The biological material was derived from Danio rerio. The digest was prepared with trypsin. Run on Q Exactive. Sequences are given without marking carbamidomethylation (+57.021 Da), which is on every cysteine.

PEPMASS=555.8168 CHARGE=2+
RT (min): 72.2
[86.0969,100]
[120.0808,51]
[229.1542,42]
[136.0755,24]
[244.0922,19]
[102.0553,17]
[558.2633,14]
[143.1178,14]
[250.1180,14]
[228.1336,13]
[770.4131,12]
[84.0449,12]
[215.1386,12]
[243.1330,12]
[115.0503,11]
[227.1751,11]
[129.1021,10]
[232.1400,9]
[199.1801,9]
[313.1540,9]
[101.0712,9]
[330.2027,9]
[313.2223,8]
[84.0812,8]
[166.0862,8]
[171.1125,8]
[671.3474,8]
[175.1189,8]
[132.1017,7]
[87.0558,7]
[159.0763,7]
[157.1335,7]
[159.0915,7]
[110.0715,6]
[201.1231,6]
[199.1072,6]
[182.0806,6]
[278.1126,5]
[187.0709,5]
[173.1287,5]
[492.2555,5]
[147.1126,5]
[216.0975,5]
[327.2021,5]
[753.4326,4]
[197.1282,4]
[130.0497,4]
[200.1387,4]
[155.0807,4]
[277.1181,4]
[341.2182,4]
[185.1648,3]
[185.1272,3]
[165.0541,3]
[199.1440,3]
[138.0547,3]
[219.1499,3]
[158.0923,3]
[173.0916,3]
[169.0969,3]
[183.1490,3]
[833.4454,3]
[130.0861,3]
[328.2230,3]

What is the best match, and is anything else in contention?
LGGIVLPNDGR - very strong, 99%

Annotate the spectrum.
86.0969 Imm-L/I
87.0558 Imm-N
143.1178 a2
158.0923 y1-17
171.1125 b2
175.1189 y1
200.1387 a3
228.1336 b3
232.1400 y2
313.2223 a4
327.2021 internal-GGIV
341.2182 b4
558.2633 y5
671.3474 y6
770.4131 y7

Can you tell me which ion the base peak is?
m/z 86.0969 = Imm-L/I; the immonium ion of leucine or isoleucine.

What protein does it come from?
Integrin beta (itgb1a, A0A8M6YW86), residues 289 to 299.

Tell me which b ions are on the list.
b2, b3 and b4.

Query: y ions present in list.
y1, y2, y5, y6 and y7.